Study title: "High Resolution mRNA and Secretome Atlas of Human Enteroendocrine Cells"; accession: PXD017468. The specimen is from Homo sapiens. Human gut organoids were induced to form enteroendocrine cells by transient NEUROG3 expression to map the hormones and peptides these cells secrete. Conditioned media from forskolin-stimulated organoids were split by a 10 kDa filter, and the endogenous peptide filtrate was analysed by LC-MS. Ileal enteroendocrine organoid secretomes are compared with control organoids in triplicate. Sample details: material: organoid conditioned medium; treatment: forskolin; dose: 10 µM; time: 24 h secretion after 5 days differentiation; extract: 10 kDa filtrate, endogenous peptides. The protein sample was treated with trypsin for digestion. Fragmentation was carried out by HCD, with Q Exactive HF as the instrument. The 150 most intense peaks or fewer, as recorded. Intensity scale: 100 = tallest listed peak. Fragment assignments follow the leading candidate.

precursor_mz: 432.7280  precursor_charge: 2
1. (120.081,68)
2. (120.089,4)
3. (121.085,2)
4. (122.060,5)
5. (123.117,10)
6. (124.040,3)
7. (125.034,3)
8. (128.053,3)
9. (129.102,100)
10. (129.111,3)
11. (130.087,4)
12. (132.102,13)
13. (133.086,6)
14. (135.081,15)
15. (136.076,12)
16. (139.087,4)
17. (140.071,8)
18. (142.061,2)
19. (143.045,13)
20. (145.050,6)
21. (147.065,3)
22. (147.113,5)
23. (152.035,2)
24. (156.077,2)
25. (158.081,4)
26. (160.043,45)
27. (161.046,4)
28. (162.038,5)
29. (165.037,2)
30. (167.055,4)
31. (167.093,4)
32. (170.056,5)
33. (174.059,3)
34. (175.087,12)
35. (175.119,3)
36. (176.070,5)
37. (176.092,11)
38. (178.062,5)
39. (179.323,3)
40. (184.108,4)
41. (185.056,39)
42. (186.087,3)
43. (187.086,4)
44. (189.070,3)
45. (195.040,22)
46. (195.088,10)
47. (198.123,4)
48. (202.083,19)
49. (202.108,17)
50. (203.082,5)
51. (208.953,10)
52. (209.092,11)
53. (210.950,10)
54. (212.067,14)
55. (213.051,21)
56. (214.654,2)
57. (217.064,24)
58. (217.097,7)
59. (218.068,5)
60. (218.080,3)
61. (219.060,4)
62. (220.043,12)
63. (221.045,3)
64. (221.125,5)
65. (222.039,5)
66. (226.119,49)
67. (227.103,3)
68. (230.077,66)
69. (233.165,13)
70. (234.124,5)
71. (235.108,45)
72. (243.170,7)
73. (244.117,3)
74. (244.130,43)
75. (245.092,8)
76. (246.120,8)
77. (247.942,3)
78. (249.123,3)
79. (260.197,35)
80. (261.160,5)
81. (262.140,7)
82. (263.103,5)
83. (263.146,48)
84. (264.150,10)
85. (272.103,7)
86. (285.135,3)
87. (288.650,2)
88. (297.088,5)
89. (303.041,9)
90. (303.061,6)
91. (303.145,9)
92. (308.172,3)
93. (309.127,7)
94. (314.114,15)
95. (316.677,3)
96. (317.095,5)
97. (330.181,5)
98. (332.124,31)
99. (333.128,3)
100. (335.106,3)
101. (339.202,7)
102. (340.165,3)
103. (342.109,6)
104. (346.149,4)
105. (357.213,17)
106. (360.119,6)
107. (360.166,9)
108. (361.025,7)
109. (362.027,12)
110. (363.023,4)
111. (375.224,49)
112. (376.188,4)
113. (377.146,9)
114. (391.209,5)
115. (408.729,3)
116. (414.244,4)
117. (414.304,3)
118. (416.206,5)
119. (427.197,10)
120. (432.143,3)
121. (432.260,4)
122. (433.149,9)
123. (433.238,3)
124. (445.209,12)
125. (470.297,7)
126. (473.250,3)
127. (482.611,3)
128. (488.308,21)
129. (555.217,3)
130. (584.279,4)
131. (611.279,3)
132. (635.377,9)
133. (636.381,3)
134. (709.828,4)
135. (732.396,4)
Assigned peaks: y(1) +L at 132.10, y(2) +K at 260.20, y(3) +D at 375.22, y(4) +L at 488.31, y(5) +F at 635.38, b(2) +DN at 230.08, b(3) +F at 377.15, y(2)-NH3 at 243.17, y(3)-H2O at 357.21, y(4)-H2O at 470.30, y(6)-NH3 at 732.40, b(2)-H2O at 212.07, b(2)-NH3 at 213.05, b(3)-NH3 at 360.12, a(2) at 202.08, FLD internal at 376.19, immonium F at 120.08, immonium F isotope at 121.09, y(5) isotope at 636.38
Ranked matches:
#1 DNFLDKL (0.98)
Chemical formula: C39H61N9O13; Calculated mass: 863.4389 Da; Protein's organism: Homo sapiens; Precursor neutral mass: 863.441 Da; Termini: one end was not made by the enzyme